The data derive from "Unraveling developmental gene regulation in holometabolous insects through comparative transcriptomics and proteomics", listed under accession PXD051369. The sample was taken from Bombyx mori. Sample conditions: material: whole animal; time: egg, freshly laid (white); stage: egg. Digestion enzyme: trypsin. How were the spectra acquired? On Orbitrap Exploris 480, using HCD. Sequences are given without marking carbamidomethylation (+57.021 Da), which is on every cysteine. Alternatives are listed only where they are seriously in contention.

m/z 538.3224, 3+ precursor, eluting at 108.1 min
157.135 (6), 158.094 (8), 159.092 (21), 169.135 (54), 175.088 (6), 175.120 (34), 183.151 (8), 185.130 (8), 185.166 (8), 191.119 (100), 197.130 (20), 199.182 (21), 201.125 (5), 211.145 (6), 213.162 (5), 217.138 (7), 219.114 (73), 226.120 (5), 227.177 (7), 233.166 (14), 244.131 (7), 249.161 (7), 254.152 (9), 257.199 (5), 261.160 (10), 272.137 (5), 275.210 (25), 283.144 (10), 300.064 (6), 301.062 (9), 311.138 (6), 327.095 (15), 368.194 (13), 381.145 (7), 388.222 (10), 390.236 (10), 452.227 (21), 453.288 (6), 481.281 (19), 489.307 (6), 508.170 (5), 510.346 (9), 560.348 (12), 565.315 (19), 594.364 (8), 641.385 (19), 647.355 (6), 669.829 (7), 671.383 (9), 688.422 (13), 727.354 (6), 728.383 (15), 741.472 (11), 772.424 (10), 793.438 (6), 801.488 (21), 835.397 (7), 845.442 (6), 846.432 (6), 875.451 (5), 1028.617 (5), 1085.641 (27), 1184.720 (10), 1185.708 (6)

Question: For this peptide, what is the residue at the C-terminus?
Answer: Lysine [K].

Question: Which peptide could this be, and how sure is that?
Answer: AFLPVGNIIQAVDKK
Est. probability: 0.99

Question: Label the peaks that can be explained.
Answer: 191.119 (a2); 219.114 (b2); 1085.641 (y10); 275.210 (y2); 801.488 (y7); 641.385 (y12^2); 481.281 (PVGNI internal); 368.194 (PVGN internal); 560.348 (y5); 390.236 (y3); 671.383 (y6-17); 254.152 (PVG internal); 594.364 (PVGNII internal); 489.307 (y4); 257.199 (y2-18); 1028.617 (y9)

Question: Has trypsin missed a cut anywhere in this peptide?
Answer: The number of missed sites is 1: after K14.

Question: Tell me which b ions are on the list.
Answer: b2.

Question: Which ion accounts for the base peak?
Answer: Ion a2 is the peak at m/z 191.119: the first 2 residues (AF), charge 1+, minus CO.

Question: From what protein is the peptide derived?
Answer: Tetratricopeptide repeat protein 14 homolog (A0A8R2AIW7), residues 168 to 182 (not unique: other genes encoding it, 3).